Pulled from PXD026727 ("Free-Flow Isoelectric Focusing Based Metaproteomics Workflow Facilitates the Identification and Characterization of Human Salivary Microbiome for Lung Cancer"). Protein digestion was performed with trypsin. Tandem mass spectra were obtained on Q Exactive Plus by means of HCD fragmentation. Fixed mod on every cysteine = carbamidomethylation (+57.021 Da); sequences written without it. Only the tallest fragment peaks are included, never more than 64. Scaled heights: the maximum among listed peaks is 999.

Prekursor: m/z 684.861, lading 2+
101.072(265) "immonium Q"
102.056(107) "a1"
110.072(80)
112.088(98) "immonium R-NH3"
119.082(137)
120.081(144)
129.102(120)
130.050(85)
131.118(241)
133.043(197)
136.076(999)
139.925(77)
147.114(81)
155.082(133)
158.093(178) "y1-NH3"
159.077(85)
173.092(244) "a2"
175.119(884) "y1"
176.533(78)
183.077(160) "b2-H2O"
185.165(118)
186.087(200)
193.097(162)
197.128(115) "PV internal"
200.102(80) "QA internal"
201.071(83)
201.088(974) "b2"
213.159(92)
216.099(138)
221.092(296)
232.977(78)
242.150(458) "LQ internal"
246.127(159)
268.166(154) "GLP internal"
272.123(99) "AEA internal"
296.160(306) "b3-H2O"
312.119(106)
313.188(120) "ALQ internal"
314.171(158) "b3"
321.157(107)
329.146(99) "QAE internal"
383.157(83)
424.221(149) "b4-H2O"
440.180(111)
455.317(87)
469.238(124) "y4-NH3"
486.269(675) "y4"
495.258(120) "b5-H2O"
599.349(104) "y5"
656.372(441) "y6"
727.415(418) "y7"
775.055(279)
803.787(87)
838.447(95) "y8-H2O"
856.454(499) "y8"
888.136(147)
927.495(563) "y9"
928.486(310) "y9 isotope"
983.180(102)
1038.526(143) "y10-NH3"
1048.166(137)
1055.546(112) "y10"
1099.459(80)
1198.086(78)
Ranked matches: {"EALQAEAGLPVDR": "99%"}
Modified residues: none
Bonds covered: 9 of 12
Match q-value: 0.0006